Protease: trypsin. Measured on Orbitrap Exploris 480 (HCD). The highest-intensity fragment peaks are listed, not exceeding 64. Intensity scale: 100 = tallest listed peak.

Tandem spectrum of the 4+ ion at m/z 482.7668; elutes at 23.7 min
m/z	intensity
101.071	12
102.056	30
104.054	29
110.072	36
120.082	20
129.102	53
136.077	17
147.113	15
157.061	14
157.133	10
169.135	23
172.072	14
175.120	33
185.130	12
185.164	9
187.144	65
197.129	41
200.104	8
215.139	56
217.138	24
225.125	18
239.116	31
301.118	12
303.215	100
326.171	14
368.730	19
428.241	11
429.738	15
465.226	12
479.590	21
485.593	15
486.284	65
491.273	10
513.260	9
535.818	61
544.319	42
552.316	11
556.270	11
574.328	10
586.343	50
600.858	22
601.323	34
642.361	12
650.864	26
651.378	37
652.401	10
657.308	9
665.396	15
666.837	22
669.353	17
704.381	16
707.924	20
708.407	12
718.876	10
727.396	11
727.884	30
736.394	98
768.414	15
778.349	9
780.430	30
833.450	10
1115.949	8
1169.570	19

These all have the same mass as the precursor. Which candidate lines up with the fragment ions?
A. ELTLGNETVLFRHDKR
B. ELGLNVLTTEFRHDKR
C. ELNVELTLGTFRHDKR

ELTLGNETVLFRHDKR, listed as A.

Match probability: 99%
Peak annotations: a_1 102.056, immonium H 110.072, immonium F 120.082, internal-GN 172.072, y_1 175.120, a_2 215.139, b_2-18 225.125, internal-GNE 301.118, y_2 303.215, b_3-18 326.171, y_6^2 429.738, y_7^2 486.284, y_12^3 491.273, y_8^2 535.818, internal-FRHD 556.270, y_9^2 586.343, y_10^2 650.864, y_12-18^2 727.396, y_12-17^2 727.884, y_12^2 736.394